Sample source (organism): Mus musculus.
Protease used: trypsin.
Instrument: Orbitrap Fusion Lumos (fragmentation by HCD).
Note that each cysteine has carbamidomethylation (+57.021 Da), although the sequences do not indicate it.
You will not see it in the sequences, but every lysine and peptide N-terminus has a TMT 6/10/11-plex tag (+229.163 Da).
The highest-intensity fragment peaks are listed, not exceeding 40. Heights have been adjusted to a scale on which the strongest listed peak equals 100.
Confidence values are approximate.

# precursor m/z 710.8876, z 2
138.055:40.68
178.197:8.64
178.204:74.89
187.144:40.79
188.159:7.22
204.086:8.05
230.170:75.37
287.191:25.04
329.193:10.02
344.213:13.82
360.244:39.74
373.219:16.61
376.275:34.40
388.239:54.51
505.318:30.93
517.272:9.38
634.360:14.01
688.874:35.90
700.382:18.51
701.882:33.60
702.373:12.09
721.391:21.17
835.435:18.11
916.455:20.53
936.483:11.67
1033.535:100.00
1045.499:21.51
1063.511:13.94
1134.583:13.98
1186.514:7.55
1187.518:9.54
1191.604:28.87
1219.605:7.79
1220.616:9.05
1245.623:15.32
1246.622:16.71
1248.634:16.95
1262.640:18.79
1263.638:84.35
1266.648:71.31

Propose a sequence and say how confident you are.
GTPTNSEEK - almost certain

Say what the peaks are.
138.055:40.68 unassigned
178.197:8.64 unassigned
178.204:74.89 unassigned
187.144:40.79 unassigned
188.159:7.22 unassigned
204.086:8.05 unassigned
230.170:75.37 intact tag
287.191:25.04 b1
329.193:10.02 unassigned
344.213:13.82 unassigned
360.244:39.74 a2
373.219:16.61 unassigned
376.275:34.40 y1
388.239:54.51 b2
505.318:30.93 y2
517.272:9.38 y7²⁺
634.360:14.01 y3
688.874:35.90 unassigned
700.382:18.51 b5
701.882:33.60 parent-H2O²⁺
702.373:12.09 parent-NH3²⁺
721.391:21.17 y4
835.435:18.11 y5
916.455:20.53 b7
936.483:11.67 y6
1033.535:100.00 y7
1045.499:21.51 b8
1063.511:13.94 unassigned
1134.583:13.98 y8
1186.514:7.55 unassigned
1187.518:9.54 unassigned
1191.604:28.87 unassigned
1219.605:7.79 unassigned
1220.616:9.05 unassigned
1245.623:15.32 unassigned
1246.622:16.71 unassigned
1248.634:16.95 unassigned
1262.640:18.79 unassigned
1263.638:84.35 unassigned
1266.648:71.31 unassigned

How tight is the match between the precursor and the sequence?
Expected m/z 710.8878; deviation -0.3 ppm.

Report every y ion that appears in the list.
y1, y2, y3, y4, y5, y6, y7 and y8.

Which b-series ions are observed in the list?
b1, b2, b5, b7 and b8.

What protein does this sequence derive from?
DNA-directed RNA polymerase, mitochondrial (Polrmt, Q8BKF1), residues 150 to 158.